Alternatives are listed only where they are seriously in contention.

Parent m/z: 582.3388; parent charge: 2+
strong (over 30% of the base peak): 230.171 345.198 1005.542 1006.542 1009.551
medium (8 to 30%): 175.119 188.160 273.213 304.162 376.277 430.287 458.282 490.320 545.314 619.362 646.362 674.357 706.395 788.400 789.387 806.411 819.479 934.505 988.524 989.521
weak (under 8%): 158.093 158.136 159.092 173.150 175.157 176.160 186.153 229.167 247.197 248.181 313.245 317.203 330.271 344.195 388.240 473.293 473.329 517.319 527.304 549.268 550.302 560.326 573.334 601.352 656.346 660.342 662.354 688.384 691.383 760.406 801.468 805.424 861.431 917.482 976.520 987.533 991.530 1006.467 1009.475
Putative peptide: [TMT6plex]-DLSDAGK[TMT6plex]
Est. probability: 98%
Alternative assignments: nothing close
Modifications: a TMT 6/10/11-plex tag on the N-terminus and a TMT 6/10/11-plex tag on K7; Theoretical neutral mass: 1162.6599 Da; Intensity explained: 49%; Taxon: Mus musculus; Order not shown by the fragments: A5-G6
Peak assignments: 230.171 (tag ion), 317.203 (a1+), 345.198 (b1+), 376.277 (y1+), 430.287 (a2+), 458.282 (b2+), 517.319 (a3+), 527.304 (b3-H2O+), 545.314 (b3+), 573.334 (prec-H2O++), 601.352 (y4-H2O+), 619.362 (y4+), 660.342 (b4+), 688.384 (y5-H2O+), 706.395 (y5+), 760.406 (a6+), 788.400 (b6+), 801.468 (y6-H2O+), 819.479 (y6+)

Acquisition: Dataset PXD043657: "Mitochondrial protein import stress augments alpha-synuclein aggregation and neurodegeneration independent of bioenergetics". The biological source of the sample is Mus musculus. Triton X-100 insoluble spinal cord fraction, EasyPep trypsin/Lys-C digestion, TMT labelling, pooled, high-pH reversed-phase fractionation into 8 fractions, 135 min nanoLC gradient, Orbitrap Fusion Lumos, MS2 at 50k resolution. Conditions of this sample: material: spinal cord, Triton X-100 insoluble fraction; extract: 0.5% Triton X-100 insoluble fraction. The digesting enzyme was trypsin. Acquired on Orbitrap Fusion Lumos.